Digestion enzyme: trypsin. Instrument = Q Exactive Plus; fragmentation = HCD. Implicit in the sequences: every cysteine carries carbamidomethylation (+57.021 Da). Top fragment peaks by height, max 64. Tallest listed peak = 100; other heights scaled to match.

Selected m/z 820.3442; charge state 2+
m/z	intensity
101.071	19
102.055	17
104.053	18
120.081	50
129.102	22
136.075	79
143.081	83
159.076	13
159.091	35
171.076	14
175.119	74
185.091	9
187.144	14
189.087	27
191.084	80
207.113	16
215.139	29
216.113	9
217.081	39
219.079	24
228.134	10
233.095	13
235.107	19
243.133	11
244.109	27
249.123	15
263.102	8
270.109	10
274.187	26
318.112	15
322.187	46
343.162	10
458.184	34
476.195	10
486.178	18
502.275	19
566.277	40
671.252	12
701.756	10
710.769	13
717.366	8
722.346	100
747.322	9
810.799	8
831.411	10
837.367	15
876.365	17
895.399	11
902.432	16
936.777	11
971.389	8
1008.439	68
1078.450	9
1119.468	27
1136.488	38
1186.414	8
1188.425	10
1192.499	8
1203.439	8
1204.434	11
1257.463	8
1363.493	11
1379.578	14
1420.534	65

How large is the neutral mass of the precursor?
The m/z less the proton mass (1.00728), all multiplied by 2, is 1638.674 Da.

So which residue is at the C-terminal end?
Arginine, written R.

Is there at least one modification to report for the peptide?
No, none.

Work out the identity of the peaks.
| m/z | ion |
|---|---|
| 722.346 | y6 |
| 175.119 | y1 |
| 1008.439 | y9 |
| 120.081 | imm F |
| 322.187 | y2 |
| 1136.488 | y10 |
| 159.091 | imm W |
| 1119.468 | y10-NH3 |
| 101.071 | imm Q |
| 486.178 | b4-H2O |
| 104.053 | imm M |
| 102.055 | a1 |
| 318.112 | b3 |
| 837.367 | y7 |
| 1379.578 | y12 |
| 233.095 | a2 |
| 671.252 | b6-H2O |

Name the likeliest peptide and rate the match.
EMGWQGNDPSTDFR (prob. 0.99)

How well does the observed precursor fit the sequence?
m/z (calc) = 820.3439; error = +0.4 ppm.

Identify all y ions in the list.
y1, y2, y6, y7, y9, y10 and y12.

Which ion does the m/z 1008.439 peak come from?
The ion y9 accounts for m/z 1008.439: the last 9 residues (GNDPSTDFR), charge 1+.